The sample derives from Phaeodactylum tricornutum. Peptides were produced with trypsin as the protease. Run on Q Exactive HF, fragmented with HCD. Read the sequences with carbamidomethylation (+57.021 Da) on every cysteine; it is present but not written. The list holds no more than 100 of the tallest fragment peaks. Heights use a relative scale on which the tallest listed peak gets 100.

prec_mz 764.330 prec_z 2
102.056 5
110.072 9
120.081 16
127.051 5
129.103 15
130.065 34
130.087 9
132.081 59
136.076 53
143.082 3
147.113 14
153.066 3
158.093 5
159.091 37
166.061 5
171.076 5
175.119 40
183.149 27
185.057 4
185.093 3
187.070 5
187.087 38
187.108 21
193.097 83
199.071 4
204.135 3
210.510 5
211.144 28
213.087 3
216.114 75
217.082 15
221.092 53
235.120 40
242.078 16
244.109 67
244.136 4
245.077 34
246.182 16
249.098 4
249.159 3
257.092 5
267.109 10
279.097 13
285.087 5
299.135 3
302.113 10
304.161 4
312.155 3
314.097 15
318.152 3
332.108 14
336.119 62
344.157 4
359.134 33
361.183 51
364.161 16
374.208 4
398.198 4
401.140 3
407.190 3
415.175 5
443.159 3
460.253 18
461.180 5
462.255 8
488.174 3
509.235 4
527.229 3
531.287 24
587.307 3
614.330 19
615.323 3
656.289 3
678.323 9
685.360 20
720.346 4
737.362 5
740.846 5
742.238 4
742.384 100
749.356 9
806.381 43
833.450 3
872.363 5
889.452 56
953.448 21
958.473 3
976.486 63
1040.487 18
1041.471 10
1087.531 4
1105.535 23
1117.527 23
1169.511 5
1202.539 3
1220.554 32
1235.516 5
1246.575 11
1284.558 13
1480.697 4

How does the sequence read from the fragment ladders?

The precursor at m/z 764.330, charge 2+, has a neutral mass of 1526.645 Da.

y series, read from the C-terminus, starting from water plus a proton (19.018):
y1 175.119: +156.101 = R
y2 304.161: +129.042 = E
y3 361.183: +57.022 = G
y4 460.253: +99.070 = V
y5 531.287: +71.034 = A
y6 678.323: +147.036 = M(+15.99)
y7 749.356: +71.033 = A
y8 806.381: +57.025 = G
y9 953.448: +147.067 = F
y10 1040.487: +87.039 = S
y11 1169.511: +129.024 = E
y12 1284.558: +115.047 = D
Delta mass, final y ion to intact peptide (MH+): 243.09 = a gap (could be D + Q, or E + N, or G + W, in either order)

Take a proton (1.007) as the start and read the b series from the N-terminus:
b2 244.109: +243.102 = a gap (could be D + Q, or E + N, or G + W, in either order)
b3 359.134: +115.025 = D
b4 488.174: +129.040 = E

So far the sequence reads [243.102 Da]DESFGAM(+15.99)AVGER, with masses in place of the unread parts.

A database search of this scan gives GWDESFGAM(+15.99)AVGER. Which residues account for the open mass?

243.102: GW, 243.101 by calculation
The whole peptide comes to 1526.646 Da, against 1526.645 measured.

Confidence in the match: 99%
Assignments:
mz,ion
742.384,y8-CH4SO
216.114,a2
244.109,b2
976.486,y10-CH4SO
889.452,y9-CH4SO
361.183,y3
806.381,y8
175.119,y1
159.091,immonium W
359.134,b3
1220.554,y12-CH4SO
531.287,y5
953.448,y9
685.360,y7-CH4SO
460.253,y4
1040.487,y10
120.081,immonium F
314.097,internal-DES-H2O
332.108,internal-DES
1284.558,y12
749.356,y7
678.323,y6
158.093,y1-NH3
102.056,immonium E
1169.511,y11
344.157,y3-NH3
304.161,y2
488.174,b4